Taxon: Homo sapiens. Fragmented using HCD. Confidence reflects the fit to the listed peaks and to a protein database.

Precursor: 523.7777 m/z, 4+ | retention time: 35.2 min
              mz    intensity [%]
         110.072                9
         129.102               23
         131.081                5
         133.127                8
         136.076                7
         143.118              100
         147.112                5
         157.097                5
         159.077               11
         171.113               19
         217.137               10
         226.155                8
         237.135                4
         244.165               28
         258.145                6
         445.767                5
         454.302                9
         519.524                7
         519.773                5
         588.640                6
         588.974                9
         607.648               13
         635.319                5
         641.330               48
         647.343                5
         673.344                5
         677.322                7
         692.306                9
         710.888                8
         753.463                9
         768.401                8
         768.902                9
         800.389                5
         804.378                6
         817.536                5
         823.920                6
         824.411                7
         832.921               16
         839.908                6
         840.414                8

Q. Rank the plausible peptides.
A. GITGVEDKESWHGKPLPKN
Est. probability: 0.99

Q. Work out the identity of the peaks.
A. immonium H (110.07), internal-GV-28 (129.10), y2^2 (131.08), a2 (143.12), internal-GV (157.10), internal-TG (159.08), b2 (171.11), internal-KP (226.16), a3 (244.17), internal-KE (258.15), y8^2 (445.77), parent-17^4 (519.52), parent-17^4+i (519.77), y15^3 (588.64), y15^3+i (588.97), y16^3 (607.65), y17^3 (641.33), y12^2 (710.89), y7 (753.46), y13^2 (768.40), y13^2+i (768.90), y14-18^2 (823.92), y14-17^2 (824.41), y14^2 (832.92)

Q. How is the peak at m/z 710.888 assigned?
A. m/z 710.888 represents y12^2, namely the last 12 residues (KESWHGKPLPKN), charge 2+.

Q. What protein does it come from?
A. Transketolase (TKT, P29401), residues 247 to 265.

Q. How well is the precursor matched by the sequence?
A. Expected m/z 523.7760; deviation +3.2 ppm.